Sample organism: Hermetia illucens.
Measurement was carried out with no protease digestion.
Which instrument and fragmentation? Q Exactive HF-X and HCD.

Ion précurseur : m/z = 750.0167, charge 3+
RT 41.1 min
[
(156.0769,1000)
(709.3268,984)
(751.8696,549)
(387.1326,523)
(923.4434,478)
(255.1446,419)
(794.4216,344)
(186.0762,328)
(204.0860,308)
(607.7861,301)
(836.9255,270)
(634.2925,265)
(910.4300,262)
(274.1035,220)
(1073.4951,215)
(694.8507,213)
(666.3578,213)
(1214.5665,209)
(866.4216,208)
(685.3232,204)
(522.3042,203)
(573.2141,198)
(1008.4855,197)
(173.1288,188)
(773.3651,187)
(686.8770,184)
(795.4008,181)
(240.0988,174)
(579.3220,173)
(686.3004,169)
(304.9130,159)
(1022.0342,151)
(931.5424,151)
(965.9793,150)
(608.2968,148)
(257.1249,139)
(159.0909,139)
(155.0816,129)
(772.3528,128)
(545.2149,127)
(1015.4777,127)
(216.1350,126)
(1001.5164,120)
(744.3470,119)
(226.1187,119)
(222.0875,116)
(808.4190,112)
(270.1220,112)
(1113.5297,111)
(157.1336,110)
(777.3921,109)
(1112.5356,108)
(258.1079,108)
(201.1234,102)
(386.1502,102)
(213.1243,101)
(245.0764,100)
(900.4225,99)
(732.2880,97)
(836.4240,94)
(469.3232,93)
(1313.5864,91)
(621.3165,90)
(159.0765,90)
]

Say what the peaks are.
156.0769 y1, 159.0909 imm. W, 240.0988 b2-NH3, 255.1446 y2, 257.1249 b2, 274.1035 int. ESG, 386.1502 b3-H2O, 387.1326 b3-NH3, 522.3042 y5, 573.2141 b4-NH3, 579.3220 y6, 666.3578 y7, 686.3004 b5-NH3, 744.3470 precursor-NH3^3, 772.3528 b6-H2O, 773.3651 y14^2, 777.3921 y8-H2O, 795.4008 y8, 910.4300 y9, 1073.4951 y10

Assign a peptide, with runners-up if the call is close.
{"QQM[+15.9949]WISKQEYDESGPGIVH": 0.99}